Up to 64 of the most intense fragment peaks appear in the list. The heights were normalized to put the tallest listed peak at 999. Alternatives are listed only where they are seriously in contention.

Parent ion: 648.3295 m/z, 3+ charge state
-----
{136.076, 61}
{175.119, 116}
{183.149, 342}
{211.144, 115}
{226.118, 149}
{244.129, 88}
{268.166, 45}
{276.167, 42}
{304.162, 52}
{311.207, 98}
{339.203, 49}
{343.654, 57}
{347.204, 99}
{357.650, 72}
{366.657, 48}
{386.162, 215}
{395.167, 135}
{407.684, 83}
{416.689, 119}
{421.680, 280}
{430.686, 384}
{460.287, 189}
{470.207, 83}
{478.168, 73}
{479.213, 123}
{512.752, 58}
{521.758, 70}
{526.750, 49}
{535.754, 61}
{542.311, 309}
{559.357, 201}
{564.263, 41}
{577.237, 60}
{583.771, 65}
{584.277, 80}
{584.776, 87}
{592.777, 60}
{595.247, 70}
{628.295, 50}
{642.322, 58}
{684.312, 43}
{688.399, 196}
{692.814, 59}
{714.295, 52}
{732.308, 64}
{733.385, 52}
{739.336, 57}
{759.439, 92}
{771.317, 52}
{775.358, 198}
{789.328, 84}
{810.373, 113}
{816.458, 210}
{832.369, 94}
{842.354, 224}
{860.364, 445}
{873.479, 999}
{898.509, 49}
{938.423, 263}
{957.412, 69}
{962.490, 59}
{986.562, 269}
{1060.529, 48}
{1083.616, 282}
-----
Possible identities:
1) EGGHDVHGAPLGGAEVLATR - secure
Molecular formula: C82H131N27O28; Mass error: +0.5 ppm; Bonds covered: 14 of 19; Taxon: Cupriavidus necator; Measured neutral mass: 1941.967 Da; Residues the ladder does not order: E1-V6
Fragment assignments: 873.479 (y9) | 860.364 (b9) | 430.686 (b9^2) | 183.149 (internal PL-CO) | 542.311 (y11^2) | 1083.616 (y11) | 421.680 (b9-H2O^2) | 986.562 (y10) | 842.354 (b9-H2O) | 386.162 (b8-H2O^2) | 816.458 (y8) | 559.357 (y5) | 688.399 (y6) | 460.287 (y4) | 226.118 (internal GAP) | 395.167 (b8^2) | 479.213 (b10^2) | 175.119 (y1) | 211.144 (internal PL) | 347.204 (y3) | 832.369 (a9) | 759.439 (y7) | 584.776 (b13-H2O^2 M+2) | 789.328 (b8) | 470.207 (b10-H2O^2) | 584.277 (b13-H2O^2 M+1) | 478.168 (b5-H2O) | 357.650 (b7-H2O^2) | 595.247 (b6) | 957.412 (b10) | 583.771 (b13-H2O^2) | 732.308 (b7) | 535.754 (b11^2) | 577.237 (b6-H2O) | 592.777 (b13^2) | 692.814 (b15^2) | 642.322 (precursor-H2O^3) | 714.295 (b7-H2O) | 771.317 (b8-H2O) | 628.295 (b14^2) | 526.750 (b11-H2O^2) | 339.203 (internal GAPL) | 366.657 (b7^2) | 268.166 (internal PLG) | 276.167 (y2) | 564.263 (b12^2)

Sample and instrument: The sample was taken from Cupriavidus necator H16. Sample conditions: strain: H16 (DSM 428); genome: GCA_000009285.2; material: whole cells; setting: chemostat steady state; medium: minimal medium, ammonium limitation (fructose carbon source); dilution rate: 0.20 per hour. The proteins were cleaved with trypsin. Instrument used: Q Exactive HF. Fragmentation used: HCD.